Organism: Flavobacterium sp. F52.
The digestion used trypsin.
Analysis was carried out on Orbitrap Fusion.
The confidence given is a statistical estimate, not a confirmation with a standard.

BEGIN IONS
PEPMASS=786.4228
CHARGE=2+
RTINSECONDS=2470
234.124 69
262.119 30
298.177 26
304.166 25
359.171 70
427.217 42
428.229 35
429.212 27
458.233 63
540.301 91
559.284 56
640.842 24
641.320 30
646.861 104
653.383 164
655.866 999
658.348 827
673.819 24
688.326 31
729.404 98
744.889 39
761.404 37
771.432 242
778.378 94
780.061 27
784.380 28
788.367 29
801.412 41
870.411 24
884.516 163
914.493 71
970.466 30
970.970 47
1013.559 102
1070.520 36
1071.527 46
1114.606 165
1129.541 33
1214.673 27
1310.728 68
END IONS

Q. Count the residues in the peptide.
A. 14 residues.

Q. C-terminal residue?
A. Arginine (R).

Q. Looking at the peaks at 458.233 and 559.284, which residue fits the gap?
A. Between the peaks lies a gap of 101.051, matching threonine (T), for which the residue mass is 101.048.

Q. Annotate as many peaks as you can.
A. 658.348 -> y6; 771.432 -> y7; 884.516 -> y8; 1013.559 -> y9; 1114.606 -> y10; 1310.728 -> y12; 655.866 -> y12^2+; 729.404 -> y13^2+; 262.119 -> b2; 359.171 -> b3; 458.233 -> b4; 559.284 -> b5; 688.326 -> b6; 801.412 -> b7; 914.493 -> b8; 641.320 -> y6-NH3; 646.861 -> y12-H2O^2+; 784.380 -> b7-NH3; 234.124 -> a2; 298.177 -> PVT internal; 427.217 -> PVTE internal; 540.301 -> PVTEL internal; 653.383 -> PVTELI internal

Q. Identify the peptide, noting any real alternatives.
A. NFPVTELIPVASER
Conf.: 0.99
Not ruled out: none found

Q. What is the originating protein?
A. Aspartate-semialdehyde dehydrogenase (asd, A0A444W2M9, Flavobacterium anhuiense), residues 24 to 37.

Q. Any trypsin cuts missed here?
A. No, none.